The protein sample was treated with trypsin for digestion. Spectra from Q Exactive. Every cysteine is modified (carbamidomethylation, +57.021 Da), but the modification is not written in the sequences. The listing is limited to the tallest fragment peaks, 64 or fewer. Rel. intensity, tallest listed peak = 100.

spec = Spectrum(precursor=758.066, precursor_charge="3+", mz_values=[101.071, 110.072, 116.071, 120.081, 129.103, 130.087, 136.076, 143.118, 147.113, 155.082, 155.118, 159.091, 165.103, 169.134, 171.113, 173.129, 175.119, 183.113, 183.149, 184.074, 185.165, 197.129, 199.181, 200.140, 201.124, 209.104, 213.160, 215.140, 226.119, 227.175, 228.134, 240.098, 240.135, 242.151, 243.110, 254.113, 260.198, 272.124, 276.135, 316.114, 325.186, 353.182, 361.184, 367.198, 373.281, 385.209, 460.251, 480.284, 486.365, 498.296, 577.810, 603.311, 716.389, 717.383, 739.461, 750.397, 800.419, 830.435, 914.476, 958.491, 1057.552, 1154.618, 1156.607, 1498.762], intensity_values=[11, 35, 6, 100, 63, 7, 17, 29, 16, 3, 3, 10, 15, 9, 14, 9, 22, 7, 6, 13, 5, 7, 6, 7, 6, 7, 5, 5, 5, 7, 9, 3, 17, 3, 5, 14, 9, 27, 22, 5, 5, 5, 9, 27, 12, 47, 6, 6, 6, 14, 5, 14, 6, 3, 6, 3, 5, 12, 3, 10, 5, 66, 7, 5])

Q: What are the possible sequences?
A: {"GIFQNLTSEKPVQNLE(+14.02)VGER": "very likely, 90%"}

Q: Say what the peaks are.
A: 101.071 (immonium Q), 120.081 (immonium F), 143.118 (a2), 171.113 (b2), 175.119 (y1), 325.186 (int PVQ), 361.184 (y3), 460.251 (y4), 577.810 (y10^2+), 603.311 (y5), 716.389 (y6), 800.419 (y14^2+), 830.435 (y7), 958.491 (y8), 1057.552 (y9), 1154.618 (y10), 1498.762 (y13)

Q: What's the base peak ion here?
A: The peak at m/z 120.081 is immonium F: the immonium ion of phenylalanine.

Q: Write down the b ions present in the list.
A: b2.

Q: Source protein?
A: Sulfite reductase [NADPH] subunit beta (cys-4, Q7S8U6), residues 436 to 455.

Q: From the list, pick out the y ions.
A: y1, y3, y4, y5, y6, y7, y8, y9, y10, y13 and y14.